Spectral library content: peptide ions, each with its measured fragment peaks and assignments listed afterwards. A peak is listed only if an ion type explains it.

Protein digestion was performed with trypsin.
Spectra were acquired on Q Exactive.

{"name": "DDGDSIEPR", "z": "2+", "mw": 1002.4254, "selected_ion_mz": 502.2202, "msms": [[773.383,29,"y7"],[716.355,11,"y6"],[601.332,61,"y5"],[401.213,14,"y3"],[288.082,10,"b3"],[272.171,100,"y2"],[255.145,26,"y2-NH3"],[231.061,49,"b2"],[203.066,33,"a2"],[175.118,19,"y1"],[173.056,9,"int(DG)"]]}
Posterior probability: 99%

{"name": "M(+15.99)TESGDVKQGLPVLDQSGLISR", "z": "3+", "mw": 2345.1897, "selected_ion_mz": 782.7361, "msms": [[1354.771,13,"y13"],[1184.665,100,"y11"],[1087.613,18,"y10"],[988.542,78,"y9"],[875.459,72,"y8"],[760.432,77,"y7"],[743.408,23,"y7-NH3"],[742.425,8,"y7-H2O"],[718.268,9,"b7-H2O"],[637.210,10,"b6"],[632.373,44,"y6"],[592.836,11,"y11^2+"],[545.342,27,"y5"],[427.267,22,"int(KQGL)"],[425.241,15,"int(PVLD)"],[378.131,12,"b3"],[375.237,10,"y3"],[310.212,8,"int(LPV)"],[299.172,17,"int(QGL)"],[262.151,16,"y2"],[260.088,12,"int(SGD)"],[249.090,52,"b2"],[245.125,7,"y2-NH3"],[244.094,8,"int(DQ)"],[231.078,7,"b2-H2O"],[229.118,19,"int(LD)"],[221.095,18,"a2"],[201.123,34,"int(IS)"],[197.129,47,"int(PV)"],[186.087,8,"int(QG)"],[185.092,18,"b2-CH4SO"],[175.119,20,"y1"],[169.134,61,"int(PV-CO)"]]}
Posterior probability: 99%

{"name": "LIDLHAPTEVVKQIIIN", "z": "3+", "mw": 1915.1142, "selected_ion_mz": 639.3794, "msms": [[1188.664,20,"b11"],[1089.598,21,"b10"],[990.529,19,"b9"],[722.918,9,"b13^2+"],[663.383,57,"b6"],[592.349,24,"b5"],[564.353,18,"a5"],[483.329,12,"int(KQII)"],[437.215,15,"int(DLHA)"],[427.221,10,"int(PTEV)"],[370.245,14,"int(KQI)"],[366.176,13,"int(DLH)"],[342.203,24,"b3"],[322.188,9,"int(LHA)"],[246.145,27,"y2"],[229.118,24,"y2-NH3"],[227.175,16,"b2"],[199.180,36,"a2"],[133.061,100,"y1"]]}
Posterior probability: 99%